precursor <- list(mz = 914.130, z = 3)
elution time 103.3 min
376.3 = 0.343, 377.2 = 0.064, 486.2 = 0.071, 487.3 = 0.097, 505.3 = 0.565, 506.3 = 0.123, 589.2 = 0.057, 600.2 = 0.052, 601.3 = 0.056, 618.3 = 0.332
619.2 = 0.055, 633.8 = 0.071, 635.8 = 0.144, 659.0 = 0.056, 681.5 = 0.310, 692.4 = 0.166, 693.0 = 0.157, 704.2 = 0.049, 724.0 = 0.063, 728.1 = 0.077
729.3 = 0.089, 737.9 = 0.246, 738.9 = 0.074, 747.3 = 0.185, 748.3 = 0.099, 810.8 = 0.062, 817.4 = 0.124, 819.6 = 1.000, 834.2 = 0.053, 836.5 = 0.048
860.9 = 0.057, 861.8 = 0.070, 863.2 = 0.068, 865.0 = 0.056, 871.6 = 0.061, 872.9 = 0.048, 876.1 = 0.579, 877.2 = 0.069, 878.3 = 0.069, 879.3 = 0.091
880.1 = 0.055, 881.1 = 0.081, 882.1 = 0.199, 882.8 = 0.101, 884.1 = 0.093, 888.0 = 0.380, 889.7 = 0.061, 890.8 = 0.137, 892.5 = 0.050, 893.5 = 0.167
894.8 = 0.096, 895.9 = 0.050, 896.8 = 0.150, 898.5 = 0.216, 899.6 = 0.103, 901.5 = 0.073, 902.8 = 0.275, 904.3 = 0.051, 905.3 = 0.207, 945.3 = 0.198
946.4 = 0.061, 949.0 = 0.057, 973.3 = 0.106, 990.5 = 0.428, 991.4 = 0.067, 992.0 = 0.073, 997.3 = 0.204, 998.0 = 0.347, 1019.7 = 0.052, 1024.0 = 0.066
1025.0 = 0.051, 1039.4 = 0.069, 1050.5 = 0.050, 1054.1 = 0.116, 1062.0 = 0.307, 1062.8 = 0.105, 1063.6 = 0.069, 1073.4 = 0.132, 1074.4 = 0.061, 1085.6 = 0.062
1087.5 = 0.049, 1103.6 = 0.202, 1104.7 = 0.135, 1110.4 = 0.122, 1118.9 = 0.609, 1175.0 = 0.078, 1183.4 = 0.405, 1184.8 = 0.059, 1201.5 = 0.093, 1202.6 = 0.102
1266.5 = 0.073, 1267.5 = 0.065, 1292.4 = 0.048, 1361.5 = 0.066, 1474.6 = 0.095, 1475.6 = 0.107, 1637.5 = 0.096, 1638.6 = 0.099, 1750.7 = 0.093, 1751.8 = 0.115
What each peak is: y1 +K(+229.16) (376.3), y2 +E (505.3), y3 +I (618.3), y4 +E (747.3), y6 +NE (990.5), y7 +L (1103.6), y8 +Y (1266.5), y8++ (633.8), y11++ +QC(+57.02)L (834.2), y12++ +Q (898.5), b3 +(+229.16)-ETE (589.2), b4 +D (704.2), b5 +L (817.4), b6 +Q (945.3), b7 +Q (1073.4), b8 +Q (1201.5), b9 +C(+57.02) (1361.5), b9++ (681.5), b10 +L (1474.6), b10++ (737.9), b11 +Y (1637.5), b11++ (819.6), b12 +L (1750.7), b12++ (876.1), b14++ +NE (998.0), b15++ +E (1062.0), b16++ +I (1118.9), y2-H2O (487.3), y3-H2O (600.2), y7-H2O (1085.6), b17++ or b8-H2O (1183.4), y1 M+1 (377.2), y2 M+1 (506.3), y3 M+1 (619.2), y4 M+1 (748.3), b6 M+1 (946.4), y6 M+1 (991.4), b7 M+1 (1074.4), y7 M+1 (1104.7), y8 M+1 (1267.5), b10 M+1 (1475.6), b11 M+1 (1638.6), b12 M+1 (1751.8)
Assignment: (+229.16)-ETEDLQQQC(+57.02)LYLNEEIEK(+229.16)
Confidence in the match: near certain, 99%
Modified residues: a TMT 6/10/11-plex tag on the N-terminus, carbamidomethylation on C9 and a TMT 6/10/11-plex tag on K18
Calculated monoisotopic mass: 2739.3679 Da
Share of listed intensity explained: 61%
Bond coverage: 14 of 17
Protein match: A-kinase anchor protein 9 (Akap9, Q70FJ1)
Position in protein: 807-824
Taxon: Mus musculus
Observed mass: 2739.368 Da
Residues the ladder does not order: E1-E3, N13-E14

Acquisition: The sample was taken from Mus musculus. Protein cleavage by trypsin. Method used for fragmentation: CID. Fragments were measured at unit resolution, so match them within 0.5 m/z.